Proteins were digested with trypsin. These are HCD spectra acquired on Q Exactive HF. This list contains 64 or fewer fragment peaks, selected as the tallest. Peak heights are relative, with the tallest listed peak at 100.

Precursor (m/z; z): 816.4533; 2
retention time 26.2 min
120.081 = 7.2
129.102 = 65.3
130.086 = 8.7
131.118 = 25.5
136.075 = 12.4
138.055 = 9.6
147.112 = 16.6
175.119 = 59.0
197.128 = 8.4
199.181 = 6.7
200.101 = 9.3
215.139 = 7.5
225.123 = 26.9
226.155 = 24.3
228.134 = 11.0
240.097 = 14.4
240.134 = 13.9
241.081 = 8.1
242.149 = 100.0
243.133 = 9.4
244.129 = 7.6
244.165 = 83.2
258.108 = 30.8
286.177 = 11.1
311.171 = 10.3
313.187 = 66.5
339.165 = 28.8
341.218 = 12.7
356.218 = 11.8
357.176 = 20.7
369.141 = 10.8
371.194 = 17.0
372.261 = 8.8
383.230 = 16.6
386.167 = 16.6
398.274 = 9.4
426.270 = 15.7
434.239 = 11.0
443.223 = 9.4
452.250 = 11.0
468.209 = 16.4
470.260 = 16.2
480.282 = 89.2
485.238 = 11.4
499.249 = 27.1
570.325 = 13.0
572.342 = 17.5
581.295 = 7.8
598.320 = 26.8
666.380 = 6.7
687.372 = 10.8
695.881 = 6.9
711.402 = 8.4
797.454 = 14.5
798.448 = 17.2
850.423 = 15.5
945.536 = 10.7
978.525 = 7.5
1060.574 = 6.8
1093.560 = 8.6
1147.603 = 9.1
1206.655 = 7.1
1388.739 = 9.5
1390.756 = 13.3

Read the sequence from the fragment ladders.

For precursor m/z 816.4533 and charge 2+: neutral mass 1630.892 Da.

y-ion ladder, read starting at the C-terminus, from H2O plus a proton (19.018):
y1 147.112: +128.094 = K
y2 244.165: +97.053 = P
y3 372.261: +128.096 = K
y5 572.342: +200.081 = a gap, perhaps A + E, or C + P
y6 687.372: +115.030 = perhaps D
y7 850.423: +163.051 = Y
y8 978.525: +128.102 = K
y9 1093.560: +115.035 = D
y(n) 1390.756: +297.196 = an unassigned stretch
From the final y ion to the full peptide (MH+): 241.14 = a gap, perhaps L/I + Q

b ions read from the N-terminal end; the starting point is a proton (1.007):
b2 242.149: +241.142 = a gap, perhaps L/I + Q
b3 313.187: +71.038 = A
b4 426.270: +113.083 = L/I
b(n) 945.536: +519.266 = an unassigned stretch
b(n) 1060.574: +115.038 = perhaps D
b(n) 1388.739: +328.165 = an unassigned stretch
The last b ion falls 225.15 short of MH+ minus water, which corresponds to a gap, perhaps K + P

From b 426.270, y 1093.560 and the neutral mass: 113.08 = L/I

These steps get as far as (241.142 Da)ALLDKY(115.038 Da)(200.081 Da)KPK, leaving the gaps open. L stands for leucine or isoleucine, which have the same mass.

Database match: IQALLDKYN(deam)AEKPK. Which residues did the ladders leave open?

241.142: IQ, 241.143 by calculation
115.038: N(deam), 115.027 by calculation
200.081: AE, 200.080 by calculation
Calculated mass 1630.893 Da; observed 1630.892 Da.

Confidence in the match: 0.99
Peaks accounted for: y1 = 147.112, y2 = 244.165, y3 = 372.261, y5 = 572.342, y6 = 687.372, y7 = 850.423, y8 = 978.525, y9 = 1093.560, y12 = 1390.756, y12^2 = 695.881, b2 = 242.149, b3 = 313.187, b4 = 426.270, b8 = 945.536, b9 = 1060.574, b12 = 1388.739, y1-H2O = 129.102, y1-NH3 = 130.086, y2-H2O = 226.155, b2-NH3 = 225.123, b7-NH3^2 = 383.230, a4 = 398.274, imm Y = 136.075